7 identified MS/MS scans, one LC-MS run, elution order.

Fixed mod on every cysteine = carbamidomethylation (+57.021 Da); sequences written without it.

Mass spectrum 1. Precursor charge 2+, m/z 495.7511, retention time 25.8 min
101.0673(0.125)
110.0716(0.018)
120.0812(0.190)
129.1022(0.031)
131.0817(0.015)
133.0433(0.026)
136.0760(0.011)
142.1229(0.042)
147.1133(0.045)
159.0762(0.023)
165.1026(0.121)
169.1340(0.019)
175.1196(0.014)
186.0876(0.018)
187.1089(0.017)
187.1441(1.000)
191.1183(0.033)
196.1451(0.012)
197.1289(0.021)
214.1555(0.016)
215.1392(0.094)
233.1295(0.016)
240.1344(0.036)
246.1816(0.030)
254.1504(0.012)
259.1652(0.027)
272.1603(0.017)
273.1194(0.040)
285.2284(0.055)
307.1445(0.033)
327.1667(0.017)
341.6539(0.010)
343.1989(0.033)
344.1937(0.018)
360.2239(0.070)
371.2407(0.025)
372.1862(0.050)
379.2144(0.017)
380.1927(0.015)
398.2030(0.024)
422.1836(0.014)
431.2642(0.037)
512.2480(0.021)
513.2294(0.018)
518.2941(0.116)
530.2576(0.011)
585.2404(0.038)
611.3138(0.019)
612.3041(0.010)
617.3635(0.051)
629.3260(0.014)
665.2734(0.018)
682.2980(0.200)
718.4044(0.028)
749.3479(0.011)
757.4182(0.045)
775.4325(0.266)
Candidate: QILEEACK, highly likely
Assigned peaks: 147.1133 y1, 307.1445 y2, 129.1022 y1-H2O, 133.0433 Imm-C(cam), 214.1555 a2, 749.3479 y6
Likely co-fragmented peptide: TLGTVSANVK, 2+, precursor 495.29. Ions: 215.1392 b2, 246.1816 y2, 272.1603 b3, 360.2239 y3, 431.2642 y4, 518.2941 y5, 617.3635 y6, 718.4044 y7, 775.4325 y8

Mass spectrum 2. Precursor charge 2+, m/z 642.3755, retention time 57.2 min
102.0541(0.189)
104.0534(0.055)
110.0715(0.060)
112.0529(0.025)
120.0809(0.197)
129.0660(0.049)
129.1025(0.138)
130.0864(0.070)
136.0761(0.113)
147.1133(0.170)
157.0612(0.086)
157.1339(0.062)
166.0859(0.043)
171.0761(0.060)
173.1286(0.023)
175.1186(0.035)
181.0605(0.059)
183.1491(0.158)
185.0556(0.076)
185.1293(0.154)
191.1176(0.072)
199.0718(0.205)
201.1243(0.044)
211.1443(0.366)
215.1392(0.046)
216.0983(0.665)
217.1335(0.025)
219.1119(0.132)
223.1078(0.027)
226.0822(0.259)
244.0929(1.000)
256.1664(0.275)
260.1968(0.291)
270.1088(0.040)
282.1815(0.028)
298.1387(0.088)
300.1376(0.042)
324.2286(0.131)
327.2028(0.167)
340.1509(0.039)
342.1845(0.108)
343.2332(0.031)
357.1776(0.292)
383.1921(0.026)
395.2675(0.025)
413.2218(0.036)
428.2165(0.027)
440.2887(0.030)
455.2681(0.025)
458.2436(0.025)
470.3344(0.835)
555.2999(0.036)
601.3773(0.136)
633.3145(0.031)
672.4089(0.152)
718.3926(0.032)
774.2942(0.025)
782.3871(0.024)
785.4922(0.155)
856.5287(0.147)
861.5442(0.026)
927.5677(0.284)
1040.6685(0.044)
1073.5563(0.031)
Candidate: NEIAALAMPIIK, almost certain
Assigned peaks: 244.0929 b2, 470.3344 y4, 216.0983 a2, 211.1443 int(PI), 357.1776 b3, 260.1968 y2, 927.5677 y9, 256.1664 int(IAA), 226.0822 b2-H2O, 102.0541 Imm-E, 147.1133 y1, 327.2028 int(AALA), 183.1491 int(PI-CO), 785.4922 y7, 185.1293 int(IA), 672.4089 y6, 856.5287 y8, 129.1025 y1-H2O, 601.3773 y5, 324.2286 int(PII), 342.1845 int(MPI), 130.0864 y1-NH3, 157.1339 int(IA-CO), 104.0534 Imm-M, 1040.6685 y10, 300.1376 int(AMP), 340.1509 b3-NH3, 413.2218 int(LAMP), 428.2165 b4, 455.2681 int(MPII)

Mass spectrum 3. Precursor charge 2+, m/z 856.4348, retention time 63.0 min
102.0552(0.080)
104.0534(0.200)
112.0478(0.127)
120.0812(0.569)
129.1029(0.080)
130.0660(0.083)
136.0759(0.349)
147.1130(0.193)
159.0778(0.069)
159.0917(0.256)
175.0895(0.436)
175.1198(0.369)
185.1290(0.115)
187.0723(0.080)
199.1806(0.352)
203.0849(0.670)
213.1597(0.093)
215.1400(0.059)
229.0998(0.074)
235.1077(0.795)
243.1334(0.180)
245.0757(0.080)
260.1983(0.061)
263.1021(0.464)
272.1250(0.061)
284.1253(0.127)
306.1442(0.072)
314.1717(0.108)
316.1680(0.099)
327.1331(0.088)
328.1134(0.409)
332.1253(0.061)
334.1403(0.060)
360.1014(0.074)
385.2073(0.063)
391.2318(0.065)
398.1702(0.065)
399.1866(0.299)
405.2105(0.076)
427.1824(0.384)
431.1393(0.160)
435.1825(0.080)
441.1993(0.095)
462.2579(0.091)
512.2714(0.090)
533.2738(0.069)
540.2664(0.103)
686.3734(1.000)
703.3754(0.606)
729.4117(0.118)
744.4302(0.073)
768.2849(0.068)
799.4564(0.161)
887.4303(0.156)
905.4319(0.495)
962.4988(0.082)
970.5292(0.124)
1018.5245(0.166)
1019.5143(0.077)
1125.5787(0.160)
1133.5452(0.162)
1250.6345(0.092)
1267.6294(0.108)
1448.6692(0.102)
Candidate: MAIEAAYYLPDDVLK, almost certain
Assigned peaks: 686.3734 y6, 203.0849 b2, 175.0895 a2, 328.1134 int(PDD), 427.1824 int(PDDV), 136.0759 Imm-Y, 104.0534 Imm-M, 147.1130 y1, 799.4564 y7, 1125.5787 y9, 314.1717 int(AIE), 540.2664 int(PDDVL), 316.1680 b3, 441.1993 int(LPDD), 1250.6345 y11-NH3, 102.0552 Imm-E, 129.1029 y1-H2O, 306.1442 int(AAY), 391.2318 y7-H2O^2+, 398.1702 int(AYY), 385.2073 int(AIEA), 260.1983 y2, 272.1250 int(EAA)

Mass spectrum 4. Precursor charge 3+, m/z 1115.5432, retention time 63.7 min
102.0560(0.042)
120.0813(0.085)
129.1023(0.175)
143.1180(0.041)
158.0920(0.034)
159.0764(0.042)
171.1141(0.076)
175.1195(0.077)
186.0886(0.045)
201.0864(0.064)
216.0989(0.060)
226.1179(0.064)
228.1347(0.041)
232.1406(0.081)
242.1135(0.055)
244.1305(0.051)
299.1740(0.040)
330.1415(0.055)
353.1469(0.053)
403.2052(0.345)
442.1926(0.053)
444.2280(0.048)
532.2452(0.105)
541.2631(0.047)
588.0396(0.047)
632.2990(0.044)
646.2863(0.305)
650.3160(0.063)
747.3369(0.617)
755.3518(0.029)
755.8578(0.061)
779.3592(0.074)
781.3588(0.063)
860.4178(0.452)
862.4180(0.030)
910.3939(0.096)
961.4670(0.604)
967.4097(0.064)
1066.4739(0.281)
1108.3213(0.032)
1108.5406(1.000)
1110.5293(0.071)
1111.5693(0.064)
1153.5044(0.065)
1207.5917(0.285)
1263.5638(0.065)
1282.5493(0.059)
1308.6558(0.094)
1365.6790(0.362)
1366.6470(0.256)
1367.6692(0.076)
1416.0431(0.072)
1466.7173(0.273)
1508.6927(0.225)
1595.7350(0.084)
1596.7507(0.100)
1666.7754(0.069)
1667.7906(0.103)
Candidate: DKFTSAEMGVSGANIAVAETGTVFTLTNEGNGR, almost certain
Assigned peaks: 1108.5406 y10, 747.3369 y7, 961.4670 y9, 860.4178 y8, 1365.6790 y13, 403.2052 y4, 646.2863 y6, 1207.5917 y11, 1066.4739 b10, 1466.7173 y14, 1508.6927 b15, 532.2452 y5, 1667.7906 y16 iso1, 1596.7507 y15 iso1, 910.3939 b8, 1308.6558 y12, 120.0813 Imm-F, 1595.7350 y15, 232.1406 y2, 175.1195 y1, 171.1141 int(AV), 779.3592 b7, 1110.5293 b23-NH3^2+, 1666.7754 y16, 1263.5638 b13-H2O, 1153.5044 b11, 201.0864 int(AE), 967.4097 b9, 226.1179 b2-H2O, 650.3160 b6, 781.3588 b16-H2O^2+, 216.0989 int(TN), 330.1415 int(SGAN), 244.1305 b2, 186.0886 int(AN), 632.2990 b6-H2O, 159.0764 int(SA), 102.0560 Imm-E, 143.1180 int(AV-CO), 228.1347 int(NI), 158.0920 y1-NH3

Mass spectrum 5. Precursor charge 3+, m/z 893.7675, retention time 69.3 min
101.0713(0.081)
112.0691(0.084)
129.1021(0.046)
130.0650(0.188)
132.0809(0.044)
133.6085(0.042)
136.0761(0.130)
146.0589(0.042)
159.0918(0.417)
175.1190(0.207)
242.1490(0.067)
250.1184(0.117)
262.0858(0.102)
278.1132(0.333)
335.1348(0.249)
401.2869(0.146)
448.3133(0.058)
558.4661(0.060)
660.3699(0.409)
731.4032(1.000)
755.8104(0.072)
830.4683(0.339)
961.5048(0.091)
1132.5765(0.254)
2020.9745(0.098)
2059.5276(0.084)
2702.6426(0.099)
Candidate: NYGVTLQIGGDDQWGNMVAGSDLIR, highly likely
Assigned peaks: 731.4032 y7, 159.0918 Imm-W, 660.3699 y6, 830.4683 y8, 278.1132 b2, 1132.5765 y11, 335.1348 b3, 175.1190 y1, 401.2869 y3, 136.0761 Imm-Y, 250.1184 a2, 961.5048 y9, 101.0713 Imm-Q, 242.1490 int(LQ)

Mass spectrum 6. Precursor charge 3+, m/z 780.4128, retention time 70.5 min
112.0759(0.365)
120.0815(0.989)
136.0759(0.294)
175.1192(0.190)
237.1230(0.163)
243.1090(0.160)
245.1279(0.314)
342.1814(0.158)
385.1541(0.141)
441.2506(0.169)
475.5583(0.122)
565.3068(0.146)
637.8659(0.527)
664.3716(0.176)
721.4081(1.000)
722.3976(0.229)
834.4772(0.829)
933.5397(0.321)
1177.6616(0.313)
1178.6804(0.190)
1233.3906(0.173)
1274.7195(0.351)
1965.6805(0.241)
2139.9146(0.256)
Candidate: AGNFTYVPNTPPFVLGVYNLR, highly likely
Assigned peaks: 721.4081 y6, 120.0815 Imm-F, 834.4772 y7, 637.8659 y11^2+, 1274.7195 y11, 933.5397 y8, 245.1279 int(PF), 1177.6616 y10, 136.0759 Imm-Y, 175.1192 y1, 664.3716 y5, 441.2506 int(PPFV), 243.1090 b3, 342.1814 int(PPF), 565.3068 y4

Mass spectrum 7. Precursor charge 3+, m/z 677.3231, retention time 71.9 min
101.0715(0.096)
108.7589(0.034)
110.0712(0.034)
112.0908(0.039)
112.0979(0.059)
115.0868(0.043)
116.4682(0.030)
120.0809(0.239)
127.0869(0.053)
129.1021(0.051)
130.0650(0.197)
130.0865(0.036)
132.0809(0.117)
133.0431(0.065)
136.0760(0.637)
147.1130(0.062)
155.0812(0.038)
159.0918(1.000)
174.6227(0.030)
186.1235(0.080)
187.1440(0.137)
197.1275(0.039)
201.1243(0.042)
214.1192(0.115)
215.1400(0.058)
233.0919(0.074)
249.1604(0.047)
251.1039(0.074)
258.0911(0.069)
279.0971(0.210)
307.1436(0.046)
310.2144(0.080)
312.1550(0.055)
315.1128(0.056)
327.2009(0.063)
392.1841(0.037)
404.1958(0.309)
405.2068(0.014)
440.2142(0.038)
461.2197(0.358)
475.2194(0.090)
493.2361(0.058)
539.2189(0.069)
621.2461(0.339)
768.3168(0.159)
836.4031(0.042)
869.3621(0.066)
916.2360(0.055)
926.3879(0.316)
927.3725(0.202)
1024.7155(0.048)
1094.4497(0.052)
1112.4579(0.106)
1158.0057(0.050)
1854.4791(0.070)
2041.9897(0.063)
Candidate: YDLTLVNVWGTFCGPCK, almost certain
Assigned peaks: 159.0918 Imm-W, 136.0760 Imm-Y, 461.2197 y4, 621.2461 y5, 926.3879 y8, 404.1958 y3, 120.0809 Imm-F, 279.0971 b2, 768.3168 y6, 187.1440 int(LT-CO), 214.1192 int(VN), 1112.4579 y9, 475.2194 b4-H2O, 186.1235 int(VN-CO), 251.1039 a2, 258.0911 int(PC), 869.3621 y7, 133.0431 Imm-C(cam), 327.2009 int(LVN), 147.1130 y1, 493.2361 b4, 215.1400 int(LT), 315.1128 int(CGP), 127.0869 int(GP-CO), 1094.4497 y9-H2O, 129.1021 y1-H2O, 307.1436 y2, 197.1275 int(LT-H2O), 155.0812 int(GP), 392.1841 b3, 130.0865 y1-NH3

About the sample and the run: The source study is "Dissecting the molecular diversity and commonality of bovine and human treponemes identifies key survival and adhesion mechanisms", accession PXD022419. The sample: organism: Treponema pedis; material: cell pellet. Cleavage enzyme: trypsin. Data were collected on Q Exactive.